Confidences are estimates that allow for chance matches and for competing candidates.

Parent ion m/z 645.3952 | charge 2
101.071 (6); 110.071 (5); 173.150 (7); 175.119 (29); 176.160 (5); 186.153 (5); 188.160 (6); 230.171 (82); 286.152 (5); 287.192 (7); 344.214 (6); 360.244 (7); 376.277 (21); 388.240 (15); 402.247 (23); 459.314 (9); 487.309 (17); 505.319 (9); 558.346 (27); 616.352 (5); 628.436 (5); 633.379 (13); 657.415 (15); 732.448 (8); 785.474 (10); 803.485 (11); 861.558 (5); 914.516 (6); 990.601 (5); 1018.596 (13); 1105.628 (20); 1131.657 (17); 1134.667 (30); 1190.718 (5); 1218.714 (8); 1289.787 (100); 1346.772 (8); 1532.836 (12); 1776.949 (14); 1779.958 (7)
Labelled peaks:
- 376.277: y1
- 505.319: y2
- 633.379: y3
- 732.448: y4
- 803.485: y5
- 402.247: y5²⁺
- 287.192: b1
- 388.240: b2
- 487.309: b3
- 558.346: b4
- 657.415: b5
- 785.474: b6
- 914.516: b7
- 616.352: y3-NH3
- 360.244: a2
- 459.314: a3
- 1289.787: precursor
- 101.071: Imm-Q
- 230.171: whole tag
Hits: {"[TMT6plex]-GTVAVQEK[TMT6plex]": "99%"}
PTMs: a TMT 6/10/11-plex tag on the N-terminus and a TMT 6/10/11-plex tag on K8
Precursor mass error: +0.2 ppm
Intensity explained: 64%
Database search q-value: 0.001
Organism: Homo sapiens
Order not shown by the fragments: none

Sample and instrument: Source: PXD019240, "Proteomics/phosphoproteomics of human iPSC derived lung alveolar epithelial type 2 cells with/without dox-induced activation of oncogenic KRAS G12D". The sample was taken from Homo sapiens. Sample details: strain: iPSC line with NKX2-1 GFP and SFTPC tdTomato reporters; material: iPSC-derived alveolar epithelial type 2 cells; genotype: doxycycline-inducible KRAS G12D in AAVS1; extract: whole proteome; tmt mix: doxycycline vs vehicle. The enzyme used for digestion was trypsin. Tandem mass spectra were obtained on Q Exactive HF-X. These are deconvoluted peaks, so an ion of higher charge, the precursor included, can appear at its 1+ m/z.